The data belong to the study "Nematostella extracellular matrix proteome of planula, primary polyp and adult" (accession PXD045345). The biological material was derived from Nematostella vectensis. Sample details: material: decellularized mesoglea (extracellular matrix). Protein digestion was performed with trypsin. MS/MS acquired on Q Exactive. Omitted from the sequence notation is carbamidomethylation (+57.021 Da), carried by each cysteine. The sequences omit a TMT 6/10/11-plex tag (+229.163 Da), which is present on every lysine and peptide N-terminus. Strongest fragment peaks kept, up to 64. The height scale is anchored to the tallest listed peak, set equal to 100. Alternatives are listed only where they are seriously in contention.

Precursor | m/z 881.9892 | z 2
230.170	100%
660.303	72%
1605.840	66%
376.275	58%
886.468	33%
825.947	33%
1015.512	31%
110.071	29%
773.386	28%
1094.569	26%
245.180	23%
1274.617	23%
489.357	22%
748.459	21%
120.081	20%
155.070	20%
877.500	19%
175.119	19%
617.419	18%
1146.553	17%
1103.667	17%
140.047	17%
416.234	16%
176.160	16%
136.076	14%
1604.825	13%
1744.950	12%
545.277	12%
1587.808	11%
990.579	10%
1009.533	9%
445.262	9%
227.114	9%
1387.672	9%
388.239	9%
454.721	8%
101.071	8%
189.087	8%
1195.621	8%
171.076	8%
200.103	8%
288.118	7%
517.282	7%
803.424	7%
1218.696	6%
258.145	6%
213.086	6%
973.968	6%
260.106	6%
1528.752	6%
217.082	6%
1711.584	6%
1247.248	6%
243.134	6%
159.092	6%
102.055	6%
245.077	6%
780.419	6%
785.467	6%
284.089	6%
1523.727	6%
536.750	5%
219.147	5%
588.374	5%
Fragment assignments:
| m/z | ion |
|---|---|
| 101.071 | imm(Q) |
| 102.055 | imm(E) |
| 217.082 | int. ED-CO |
| 230.170 | tag ion |
| 243.134 | int. LE |
| 245.077 | int. ED |
| 260.106 | int. MQ |
| 376.275 | y1 |
| 388.239 | a2 |
| 416.234 | b2 |
| 489.357 | y2 |
| 517.282 | a3 |
| 545.277 | b3 |
| 617.419 | y3 |
| 660.303 | b4 |
| 748.459 | y4 |
| 773.386 | b5 |
| 877.500 | y5 |
| 886.468 | b6 |
| 990.579 | y6 |
| 1015.512 | b7 |
| 1103.667 | y7 |
| 1146.553 | b8 |
| 1218.696 | y8 |
| 1274.617 | b9 |
Interpretation: GEEDLLEMQIK, 99%
Formula: C71[13C]8H133N15[15N]2O25S
Share of listed intensity explained: 53%
Cleavages seen: 9 of 10
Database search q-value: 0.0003
Protein match: T-complex protein 1 subunit theta (NEMVEDRAFT_v1g244189, A7SBU6)
Protein positions: 270-280